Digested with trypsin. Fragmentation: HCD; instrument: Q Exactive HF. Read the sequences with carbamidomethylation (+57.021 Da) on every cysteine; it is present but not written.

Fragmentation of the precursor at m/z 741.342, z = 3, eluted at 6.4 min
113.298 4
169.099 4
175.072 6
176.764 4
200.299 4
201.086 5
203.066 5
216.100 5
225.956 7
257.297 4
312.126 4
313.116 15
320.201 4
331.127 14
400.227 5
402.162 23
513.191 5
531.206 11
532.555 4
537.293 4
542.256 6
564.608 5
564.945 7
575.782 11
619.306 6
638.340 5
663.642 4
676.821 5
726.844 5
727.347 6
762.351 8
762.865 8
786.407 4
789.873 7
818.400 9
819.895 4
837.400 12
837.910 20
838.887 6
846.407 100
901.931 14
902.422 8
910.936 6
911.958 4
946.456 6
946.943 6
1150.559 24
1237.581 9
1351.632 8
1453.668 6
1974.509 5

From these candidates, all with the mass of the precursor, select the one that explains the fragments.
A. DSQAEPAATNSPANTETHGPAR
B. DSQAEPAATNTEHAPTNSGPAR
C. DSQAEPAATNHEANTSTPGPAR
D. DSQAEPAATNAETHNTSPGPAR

A. Matched b and y ion counts: 17 for A, 13 for B, 14 for C and 13 for D.

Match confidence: high, 99%
Annotated peaks: 400.23 = y4; 537.29 = y5; 638.34 = y6; 1150.56 = y11; 575.78 = y11²⁺; 1237.58 = y12; 619.31 = y12²⁺; 1351.63 = y13; 726.84 = y14²⁺; 762.35 = y15²⁺; 846.41 = y17²⁺; 910.94 = y18²⁺; 946.46 = y19²⁺; 203.07 = b2; 331.13 = b3; 402.16 = b4; 531.21 = b5; 837.40 = y17-H2O²⁺; 837.91 = y17-NH3²⁺; 901.93 = y18-H2O²⁺; 902.42 = y18-NH3²⁺; 313.12 = b3-H2O; 513.19 = b5-H2O; 175.07 = a2; 169.10 = int. PA; 201.09 = int. AE; 216.10 = int. SQ; 542.26 = int. PAATNS; 727.35 = y14²⁺ M+1